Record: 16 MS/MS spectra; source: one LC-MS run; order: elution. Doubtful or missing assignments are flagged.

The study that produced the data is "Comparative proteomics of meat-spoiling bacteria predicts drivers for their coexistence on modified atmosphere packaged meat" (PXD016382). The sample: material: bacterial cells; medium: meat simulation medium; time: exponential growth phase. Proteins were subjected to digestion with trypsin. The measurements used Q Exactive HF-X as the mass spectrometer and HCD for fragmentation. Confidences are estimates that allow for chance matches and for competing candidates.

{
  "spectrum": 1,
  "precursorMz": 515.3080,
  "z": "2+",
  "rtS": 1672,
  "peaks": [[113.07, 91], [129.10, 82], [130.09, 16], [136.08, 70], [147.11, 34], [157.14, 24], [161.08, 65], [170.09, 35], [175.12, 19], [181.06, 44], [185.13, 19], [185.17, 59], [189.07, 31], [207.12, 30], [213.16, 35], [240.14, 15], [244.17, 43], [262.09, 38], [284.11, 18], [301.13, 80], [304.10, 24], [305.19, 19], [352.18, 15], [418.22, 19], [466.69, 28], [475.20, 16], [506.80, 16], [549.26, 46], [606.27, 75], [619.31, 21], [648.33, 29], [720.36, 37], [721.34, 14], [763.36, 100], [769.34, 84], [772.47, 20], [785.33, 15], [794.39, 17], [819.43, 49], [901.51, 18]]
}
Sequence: KETINVTPK, probability 0.90
Calculated monoisotopic mass: 1028.5866 Da; Share of listed intensity explained: 10%; Source protein: Zinc metalloprotease (rseP, A0AAW9JS65); Location: 264-272
Marked peaks:
mz,ion
147.11,y1
244.17,y2
772.47,y7
901.51,y8
130.09,y1-17
240.14,b2-18

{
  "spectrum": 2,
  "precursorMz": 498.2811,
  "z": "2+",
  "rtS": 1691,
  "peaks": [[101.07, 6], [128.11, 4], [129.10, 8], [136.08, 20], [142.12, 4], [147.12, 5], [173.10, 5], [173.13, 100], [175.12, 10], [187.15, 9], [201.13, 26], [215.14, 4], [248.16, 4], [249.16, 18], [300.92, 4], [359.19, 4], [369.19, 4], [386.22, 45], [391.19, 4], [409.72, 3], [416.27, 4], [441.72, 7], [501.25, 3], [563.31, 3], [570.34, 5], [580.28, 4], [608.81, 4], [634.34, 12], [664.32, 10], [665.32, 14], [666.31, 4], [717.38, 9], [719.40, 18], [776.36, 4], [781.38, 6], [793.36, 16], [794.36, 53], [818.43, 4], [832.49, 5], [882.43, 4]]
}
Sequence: YIDSKLEK, probability 0.90
Calculated monoisotopic mass: 994.5335 Da; Share of listed intensity explained: 16%; Source protein: Endolytic murein transglycosylase (mltG, A0AAW9K061); Location: 378-385
Marked peaks:
mz,ion
147.12,y1
719.40,y6
832.49,y7
129.10,y1-18
249.16,a2
136.08,imm. Y

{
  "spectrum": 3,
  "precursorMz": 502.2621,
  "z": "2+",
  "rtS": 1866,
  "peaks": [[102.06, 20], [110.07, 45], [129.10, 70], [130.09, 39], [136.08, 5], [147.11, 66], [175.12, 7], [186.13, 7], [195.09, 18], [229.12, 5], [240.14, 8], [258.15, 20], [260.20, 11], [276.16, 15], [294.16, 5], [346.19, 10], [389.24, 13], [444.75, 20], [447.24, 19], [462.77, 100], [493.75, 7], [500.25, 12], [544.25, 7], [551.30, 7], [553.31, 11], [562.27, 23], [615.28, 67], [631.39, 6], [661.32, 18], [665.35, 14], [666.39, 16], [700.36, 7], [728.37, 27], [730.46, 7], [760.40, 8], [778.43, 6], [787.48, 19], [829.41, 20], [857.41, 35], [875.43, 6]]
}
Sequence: DRLDDIEK, probability 0.99
Calculated monoisotopic mass: 1002.4982 Da; Share of listed intensity explained: 50%
Marked peaks:
mz,ion
147.11,y1
276.16,y2
389.24,y3
444.75,y7(2+)
500.25,b4
615.28,b5
728.37,b6
857.41,b7
129.10,y1-18
130.09,y1-17
258.15,y2-18
493.75,precursor-17(2+)
102.06,imm. E
Likely co-fragmented peptide: KVVEEDELDTGNR/3 at m/z 501.92, with y1 175.12, y3 346.19, y4 447.24, y5 562.27, b6 700.36, b7 829.41

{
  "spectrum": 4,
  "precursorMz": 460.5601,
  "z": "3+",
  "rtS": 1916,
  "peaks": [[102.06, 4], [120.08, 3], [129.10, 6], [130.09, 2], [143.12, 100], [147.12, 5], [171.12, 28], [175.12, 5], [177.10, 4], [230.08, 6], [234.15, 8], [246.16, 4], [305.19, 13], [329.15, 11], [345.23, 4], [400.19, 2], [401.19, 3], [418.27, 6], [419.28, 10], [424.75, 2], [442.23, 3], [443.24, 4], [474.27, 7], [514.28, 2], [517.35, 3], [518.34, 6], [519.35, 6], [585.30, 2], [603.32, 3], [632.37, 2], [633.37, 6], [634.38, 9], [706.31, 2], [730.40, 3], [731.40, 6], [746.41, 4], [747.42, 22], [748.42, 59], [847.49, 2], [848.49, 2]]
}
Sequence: GFKEEDAEEVAR, probability 0.90
Calculated monoisotopic mass: 1378.6365 Da; Share of listed intensity explained: 10%; Source protein: Serine hydroxymethyltransferase (glyA, A0AAW9JP78); Location: 366-377
Marked peaks:
mz,ion
175.12,y1
246.16,y2
345.23,y3
474.27,y4
603.32,y5
706.31,b6
585.30,y5-18
177.10,a2
102.06,imm. E
120.08,imm. F

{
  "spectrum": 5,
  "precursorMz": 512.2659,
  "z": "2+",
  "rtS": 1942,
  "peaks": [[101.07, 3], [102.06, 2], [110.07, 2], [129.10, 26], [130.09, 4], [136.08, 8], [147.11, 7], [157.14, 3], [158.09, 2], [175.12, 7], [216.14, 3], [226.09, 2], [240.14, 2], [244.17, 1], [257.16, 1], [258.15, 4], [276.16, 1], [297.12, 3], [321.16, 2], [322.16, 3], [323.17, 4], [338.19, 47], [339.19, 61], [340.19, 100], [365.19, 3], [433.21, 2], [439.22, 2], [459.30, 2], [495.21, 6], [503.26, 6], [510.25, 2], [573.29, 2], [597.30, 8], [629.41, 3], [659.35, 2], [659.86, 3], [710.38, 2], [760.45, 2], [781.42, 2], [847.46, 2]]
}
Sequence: QNAISAYEK, probability 0.99
Calculated monoisotopic mass: 1022.5033 Da; Share of listed intensity explained: 23%; Source protein: Helix-turn-helix domain-containing protein (RAK27_09235, A0AAW9JYX8); Location: 29-37
Marked peaks:
mz,ion
147.11,y1
276.16,y2
439.22,y3
597.30,y5
710.38,y6
781.42,y7
129.10,y1-18
130.09,y1-17
258.15,y2-18
226.09,b2-17
297.12,b3-17
101.07,a1
503.26,precursor-18(2+)
102.06,imm. E
136.08,imm. Y

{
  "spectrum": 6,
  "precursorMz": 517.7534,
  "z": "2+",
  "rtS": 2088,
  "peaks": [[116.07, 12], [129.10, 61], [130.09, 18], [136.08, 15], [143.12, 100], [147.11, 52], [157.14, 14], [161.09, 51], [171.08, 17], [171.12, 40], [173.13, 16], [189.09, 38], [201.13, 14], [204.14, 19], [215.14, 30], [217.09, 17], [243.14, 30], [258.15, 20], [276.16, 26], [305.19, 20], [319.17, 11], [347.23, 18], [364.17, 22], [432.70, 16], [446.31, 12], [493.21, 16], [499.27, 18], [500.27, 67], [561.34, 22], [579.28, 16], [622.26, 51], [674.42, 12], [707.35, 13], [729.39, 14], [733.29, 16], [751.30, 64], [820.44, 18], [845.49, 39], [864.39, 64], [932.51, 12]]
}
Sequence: GILEEEC[+57.0215]GK, probability 0.99
Calculated monoisotopic mass: 1033.4750 Da; Share of listed intensity explained: 53%; Source protein: tRNA-specific adenosine deaminase (tadA, A0AAW9K3T5); Location: 134-142
Marked peaks:
mz,ion
147.11,y1
204.14,y2
364.17,y3
493.21,y4
622.26,y5
751.30,y6
864.39,y7
432.70,y7(2+)
171.12,b2
129.10,y1-18
130.09,y1-17
733.29,y6-18
143.12,a2
215.14,int(LE-28)
243.14,int(LE)

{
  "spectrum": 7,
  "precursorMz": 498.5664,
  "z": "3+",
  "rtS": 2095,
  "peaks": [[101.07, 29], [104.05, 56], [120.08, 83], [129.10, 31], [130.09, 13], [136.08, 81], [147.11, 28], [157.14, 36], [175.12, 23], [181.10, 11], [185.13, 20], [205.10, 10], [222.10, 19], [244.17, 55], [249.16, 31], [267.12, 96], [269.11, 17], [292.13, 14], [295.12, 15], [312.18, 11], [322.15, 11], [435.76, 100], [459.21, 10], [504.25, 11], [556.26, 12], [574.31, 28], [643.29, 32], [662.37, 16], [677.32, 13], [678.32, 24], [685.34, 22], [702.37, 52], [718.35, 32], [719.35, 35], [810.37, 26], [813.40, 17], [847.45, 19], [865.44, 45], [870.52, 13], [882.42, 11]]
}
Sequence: YQM[+15.9949]ELGLSDEHR, probability 0.99
Calculated monoisotopic mass: 1492.6616 Da; Share of listed intensity explained: 24%; Source protein: Alanine--glyoxylate aminotransferase family protein (RAK27_04655, A0AAW9JQS2); Location: 221-232
Marked peaks:
mz,ion
175.12,y1
312.18,y2
556.26,y4
643.29,y5
322.15,y5(2+)
813.40,y7
292.13,b2
101.07,imm. Q
104.05,imm. M
136.08,imm. Y

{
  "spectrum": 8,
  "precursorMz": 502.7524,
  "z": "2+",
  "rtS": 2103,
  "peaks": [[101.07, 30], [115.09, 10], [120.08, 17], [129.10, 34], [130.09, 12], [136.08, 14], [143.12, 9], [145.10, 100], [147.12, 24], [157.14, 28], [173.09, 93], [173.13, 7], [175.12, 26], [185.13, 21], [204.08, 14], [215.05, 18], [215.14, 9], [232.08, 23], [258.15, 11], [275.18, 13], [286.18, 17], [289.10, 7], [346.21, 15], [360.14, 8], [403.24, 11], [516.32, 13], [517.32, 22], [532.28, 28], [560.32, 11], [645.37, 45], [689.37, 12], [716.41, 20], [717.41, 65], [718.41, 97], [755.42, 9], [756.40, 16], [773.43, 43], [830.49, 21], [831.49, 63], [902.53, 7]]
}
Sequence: AC[+57.0215]QIELDR, probability 0.99
Calculated monoisotopic mass: 1003.4757 Da; Share of listed intensity explained: 24%; Source protein: LacI family DNA-binding transcriptional regulator (RAK27_03970, A0AAW9JN13); Location: 190-197
Marked peaks:
mz,ion
175.12,y1
403.24,y3
532.28,y4
645.37,y5
773.43,y6
232.08,b2
360.14,b3
755.42,y6-18
756.40,y6-17
204.08,a2
101.07,imm. Q

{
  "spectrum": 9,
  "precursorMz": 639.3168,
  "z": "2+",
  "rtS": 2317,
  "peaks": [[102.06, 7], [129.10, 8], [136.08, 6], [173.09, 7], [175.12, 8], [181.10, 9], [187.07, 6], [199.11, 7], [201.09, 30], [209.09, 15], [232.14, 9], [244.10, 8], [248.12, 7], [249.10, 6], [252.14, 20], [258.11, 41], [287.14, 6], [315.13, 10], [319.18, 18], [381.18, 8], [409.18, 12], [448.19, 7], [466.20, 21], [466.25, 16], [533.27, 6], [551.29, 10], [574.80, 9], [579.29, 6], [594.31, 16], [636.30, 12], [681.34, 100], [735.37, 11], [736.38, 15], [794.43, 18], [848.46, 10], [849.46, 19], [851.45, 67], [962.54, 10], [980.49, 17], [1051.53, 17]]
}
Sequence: EPAEGISQFSGR, probability 0.99
Calculated monoisotopic mass: 1276.6048 Da; Share of listed intensity explained: 67%; Source protein: Toxic anion resistance protein (RAK27_13155, A0AAW9JS43); Location: 58-69
Marked peaks:
mz,ion
175.12,y1
232.14,y2
319.18,y3
594.31,y5
681.34,y6
794.43,y7
851.45,y8
980.49,y9
1051.53,y10
574.80,y11(2+)
209.09,b2-18
409.18,b4-18
466.20,b5-18
579.29,b6-18
102.06,a1
199.11,a2
173.09,int(AE-28)
201.09,int(AE)
258.11,int(AEG)
Likely co-fragmented peptide: GEGAILVSSTGER/2 at m/z 638.34, with b2 187.07, b3 244.10, b4 315.13, y6 636.30, y7 735.37, y8 848.46

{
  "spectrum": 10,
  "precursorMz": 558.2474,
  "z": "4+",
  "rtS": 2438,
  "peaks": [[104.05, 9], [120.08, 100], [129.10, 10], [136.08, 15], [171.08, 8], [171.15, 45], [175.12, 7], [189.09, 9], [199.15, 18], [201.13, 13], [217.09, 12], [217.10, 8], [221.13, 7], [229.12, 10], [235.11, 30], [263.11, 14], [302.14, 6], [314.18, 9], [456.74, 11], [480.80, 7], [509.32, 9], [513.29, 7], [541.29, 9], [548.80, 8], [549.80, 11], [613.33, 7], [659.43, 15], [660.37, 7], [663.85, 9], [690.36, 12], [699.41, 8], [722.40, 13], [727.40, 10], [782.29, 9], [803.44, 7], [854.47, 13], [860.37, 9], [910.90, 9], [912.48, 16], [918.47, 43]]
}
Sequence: FDFTSTQHYHAIC[+57.0215]EEC[+57.0215]GK, probability 0.60; anything else, probability 0.40
Marked peaks:
mz,ion
782.29,y6
860.37,y14(2+)
910.90,y15(2+)
263.11,b2
235.11,a2
120.08,imm. F
136.08,imm. Y

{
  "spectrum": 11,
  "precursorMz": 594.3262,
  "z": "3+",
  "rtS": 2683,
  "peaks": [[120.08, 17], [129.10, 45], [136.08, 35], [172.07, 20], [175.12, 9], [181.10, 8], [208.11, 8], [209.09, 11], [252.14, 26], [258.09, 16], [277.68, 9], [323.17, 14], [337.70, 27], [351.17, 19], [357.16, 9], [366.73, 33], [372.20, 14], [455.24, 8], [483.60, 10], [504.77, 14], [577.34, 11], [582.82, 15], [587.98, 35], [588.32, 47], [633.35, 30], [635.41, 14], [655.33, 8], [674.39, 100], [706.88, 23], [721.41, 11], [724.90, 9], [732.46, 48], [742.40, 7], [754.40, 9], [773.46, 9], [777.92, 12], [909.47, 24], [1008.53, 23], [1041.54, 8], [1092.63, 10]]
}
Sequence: SKDFSTLTQVPSTTIR, probability 0.90; QPAAFTGVVGMKPTYGR isolated at M+1, probability 0.05
Calculated monoisotopic mass: 1779.9367 Da; Share of listed intensity explained: 21%; Source protein: Redox-sensing transcriptional repressor Rex (rex, A0AAW9K346); Location: 38-53
Marked peaks (best match):
mz,ion
175.12,y1
577.34,y5
674.39,y6
337.70,y6(2+)
773.46,y7
120.08,imm. F

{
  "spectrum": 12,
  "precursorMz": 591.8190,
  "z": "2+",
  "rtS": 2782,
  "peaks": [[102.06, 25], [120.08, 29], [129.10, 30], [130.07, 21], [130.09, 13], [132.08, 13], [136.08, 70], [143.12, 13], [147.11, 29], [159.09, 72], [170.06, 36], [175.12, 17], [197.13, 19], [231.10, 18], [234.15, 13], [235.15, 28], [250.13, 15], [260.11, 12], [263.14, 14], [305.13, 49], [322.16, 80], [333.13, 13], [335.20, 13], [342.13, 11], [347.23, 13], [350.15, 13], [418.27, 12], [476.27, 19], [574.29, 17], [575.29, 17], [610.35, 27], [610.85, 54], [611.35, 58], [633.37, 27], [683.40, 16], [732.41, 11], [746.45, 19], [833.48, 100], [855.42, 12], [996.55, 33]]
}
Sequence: [-17.0265]-QIEAQNIVER, probability 0.60; anything else, probability 0.40
Marked peaks:
mz,ion
175.12,y1
197.13,a2

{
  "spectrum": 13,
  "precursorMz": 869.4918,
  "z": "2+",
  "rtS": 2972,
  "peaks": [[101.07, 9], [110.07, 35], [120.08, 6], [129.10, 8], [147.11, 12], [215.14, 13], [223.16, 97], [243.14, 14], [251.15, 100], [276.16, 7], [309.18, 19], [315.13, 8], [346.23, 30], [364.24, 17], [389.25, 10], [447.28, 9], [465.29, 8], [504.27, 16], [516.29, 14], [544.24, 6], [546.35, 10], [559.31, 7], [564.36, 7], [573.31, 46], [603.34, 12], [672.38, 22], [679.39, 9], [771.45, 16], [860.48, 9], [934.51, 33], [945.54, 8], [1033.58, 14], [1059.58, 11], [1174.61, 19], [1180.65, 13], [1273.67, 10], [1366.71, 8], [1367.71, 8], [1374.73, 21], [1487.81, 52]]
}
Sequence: HILTVDNGATIVDLEK, probability 0.90
Calculated monoisotopic mass: 1736.9309 Da; Share of listed intensity explained: 69%; Source protein: Arginine--tRNA ligase (argS, A0AAW9K761); Location: 275-290
Marked peaks:
mz,ion
147.11,y1
276.16,y2
389.25,y3
504.27,y4
603.34,y5
945.54,y9
1059.58,y10
1174.61,y11
1273.67,y12
1374.73,y13
1487.81,y14
251.15,b2
364.24,b3
465.29,b4
564.36,b5
679.39,b6
129.10,y1-18
346.23,b3-18
447.28,b4-18
546.35,b5-18
559.31,b11-18(2+)
223.16,a2
860.48,precursor-18(2+)
215.14,int(LT)
110.07,imm. H
Likely co-fragmented peptide: IEQGEFVYVVGPSGAGK/2 at m/z 868.96, with b2 243.14, y6 516.29, y7 573.31, y8 672.38, y9 771.45, y10 934.51, y11 1033.58, y12 1180.65, y14 1366.71

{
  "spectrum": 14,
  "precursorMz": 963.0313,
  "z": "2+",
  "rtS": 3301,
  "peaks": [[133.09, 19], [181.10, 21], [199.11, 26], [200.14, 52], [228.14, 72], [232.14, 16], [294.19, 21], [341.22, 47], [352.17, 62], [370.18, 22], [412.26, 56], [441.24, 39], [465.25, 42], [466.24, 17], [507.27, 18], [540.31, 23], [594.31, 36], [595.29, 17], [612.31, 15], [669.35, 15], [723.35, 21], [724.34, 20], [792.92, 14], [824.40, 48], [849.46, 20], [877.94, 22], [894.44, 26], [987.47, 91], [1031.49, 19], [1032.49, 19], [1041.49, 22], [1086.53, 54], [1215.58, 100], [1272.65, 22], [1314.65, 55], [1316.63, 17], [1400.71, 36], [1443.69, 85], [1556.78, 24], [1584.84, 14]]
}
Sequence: NIIALGAGALHGLGYGDNAK, probability 0.90
Calculated monoisotopic mass: 1924.0167 Da; Share of listed intensity explained: 28%; Source protein: Glycerol-3-phosphate dehydrogenase [NAD(P)+] (gpsA, A0AAW9K1S8); Location: 194-213
Marked peaks:
mz,ion
724.34,y7
894.44,y9
1272.65,y13
1400.71,y15
1584.84,y17
792.92,y17(2+)
849.46,y18(2+)
228.14,b2
341.22,b3
412.26,b4
200.14,a2
Likely co-fragmented peptide: GNPTIEVEVYTESGAFGR/2 at m/z 963.48, with y2 232.14, b4 370.18, y5 507.27, y6 594.31, b6 612.31, y7 723.35, y8 824.40, y9 987.47, y10 1086.53, y11 1215.58, y12 1314.65, y13 1443.69, y14 1556.78

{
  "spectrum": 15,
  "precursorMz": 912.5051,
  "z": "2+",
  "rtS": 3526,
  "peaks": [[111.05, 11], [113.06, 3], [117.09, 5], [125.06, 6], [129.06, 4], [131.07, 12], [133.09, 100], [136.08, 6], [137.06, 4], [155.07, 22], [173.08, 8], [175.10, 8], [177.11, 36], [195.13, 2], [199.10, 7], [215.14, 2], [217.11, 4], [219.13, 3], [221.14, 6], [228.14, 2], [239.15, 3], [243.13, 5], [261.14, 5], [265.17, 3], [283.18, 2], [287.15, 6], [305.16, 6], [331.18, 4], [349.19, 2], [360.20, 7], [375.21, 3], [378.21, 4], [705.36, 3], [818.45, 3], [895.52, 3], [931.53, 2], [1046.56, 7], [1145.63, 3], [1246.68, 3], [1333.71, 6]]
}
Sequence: ITYLSTVDLLENTSVR, probability 0.90
Calculated monoisotopic mass: 1822.9676 Da; Share of listed intensity explained: 14%; Source protein: GntR family transcriptional regulator (RAK27_10330, A0AAW9JUV6); Location: 201-216
Marked peaks:
mz,ion
705.36,y6
818.45,y7
931.53,y8
1046.56,y9
1145.63,y10
1246.68,y11
1333.71,y12
215.14,b2
378.21,b3
360.20,b3-18
136.08,imm. Y

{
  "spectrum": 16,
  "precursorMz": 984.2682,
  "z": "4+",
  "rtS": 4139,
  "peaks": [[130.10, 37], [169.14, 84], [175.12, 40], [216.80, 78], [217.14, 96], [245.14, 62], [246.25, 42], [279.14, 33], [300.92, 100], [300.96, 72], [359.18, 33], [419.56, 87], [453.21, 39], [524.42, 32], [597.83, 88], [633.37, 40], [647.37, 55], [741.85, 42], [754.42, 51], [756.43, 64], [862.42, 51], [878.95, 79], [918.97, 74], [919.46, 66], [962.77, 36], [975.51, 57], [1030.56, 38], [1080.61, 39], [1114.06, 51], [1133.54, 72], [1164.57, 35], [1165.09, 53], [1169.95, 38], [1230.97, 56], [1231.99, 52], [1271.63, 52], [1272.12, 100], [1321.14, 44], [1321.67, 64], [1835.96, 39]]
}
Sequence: LMNAGIRPINNVVDVTNYILLEYGQPLHAFDYDR, probability 0.90
Calculated monoisotopic mass: 3932.9883 Da; Share of listed intensity explained: 42%; Source protein: Phenylalanine--tRNA ligase beta subunit (pheT, A0AAW9K3W0); Location: 247-280
Marked peaks:
mz,ion
175.12,y1
453.21,y3
1133.54,y9
862.42,y14(2+)
918.97,y15(2+)
975.51,y16(2+)
1114.06,y18(2+)
1164.57,y19(2+)
1271.63,y21(2+)
245.14,b2
359.18,b3
756.43,b7
1080.61,b10
597.83,b11(2+)
647.37,b12(2+)
754.42,b14(2+)
217.14,a2